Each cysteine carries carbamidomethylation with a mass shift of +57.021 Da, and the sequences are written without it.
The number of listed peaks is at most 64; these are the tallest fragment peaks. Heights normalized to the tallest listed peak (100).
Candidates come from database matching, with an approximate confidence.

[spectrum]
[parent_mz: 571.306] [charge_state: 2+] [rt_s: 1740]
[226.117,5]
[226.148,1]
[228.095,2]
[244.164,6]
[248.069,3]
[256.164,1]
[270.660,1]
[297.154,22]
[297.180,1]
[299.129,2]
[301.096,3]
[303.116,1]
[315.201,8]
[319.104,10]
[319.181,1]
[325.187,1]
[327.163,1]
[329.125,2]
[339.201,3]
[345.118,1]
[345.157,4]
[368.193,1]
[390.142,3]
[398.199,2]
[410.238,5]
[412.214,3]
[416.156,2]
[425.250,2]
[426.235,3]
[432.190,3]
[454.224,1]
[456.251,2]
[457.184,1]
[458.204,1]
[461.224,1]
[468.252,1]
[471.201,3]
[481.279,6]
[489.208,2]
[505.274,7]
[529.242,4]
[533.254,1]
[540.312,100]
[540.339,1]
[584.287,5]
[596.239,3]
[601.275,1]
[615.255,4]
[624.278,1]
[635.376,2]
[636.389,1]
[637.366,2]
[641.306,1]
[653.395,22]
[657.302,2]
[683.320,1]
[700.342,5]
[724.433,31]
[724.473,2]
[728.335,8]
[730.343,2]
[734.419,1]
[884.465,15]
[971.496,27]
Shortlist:
#1 AVSCALPQAPK, 99%
Chemical formula: C49H84N14O15S | Bond coverage: 7 of 10 | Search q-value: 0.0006 | Precursor neutral mass: 1140.597 Da | Residues whose order the peaks leave open: A1-V2, P7-Q8, P10-K11
Fragment matches: 540.312 y5, 724.433 y7, 971.496 y9, 653.395 y6, 297.154 internal-PQA, 884.465 y8, 319.104 internal-SCA, 315.201 y3, 244.164 y2, 410.238 internal-ALPQ, 584.287 b6-H2O, 226.117 internal-PQ, 345.157 internal-CAL, 432.190 internal-SCAL, 339.201 internal-LPQ, 301.096 internal-SCA-H2O, 248.069 internal-SC, 471.201 b5-H2O, 426.235 y4-NH3, 425.250 y4-H2O, 489.208 b5, 270.660 y5++

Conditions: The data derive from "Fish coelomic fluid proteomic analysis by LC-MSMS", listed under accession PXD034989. The peptides result from digestion with trypsin. For these measurements the instrument was timsTOF Pro.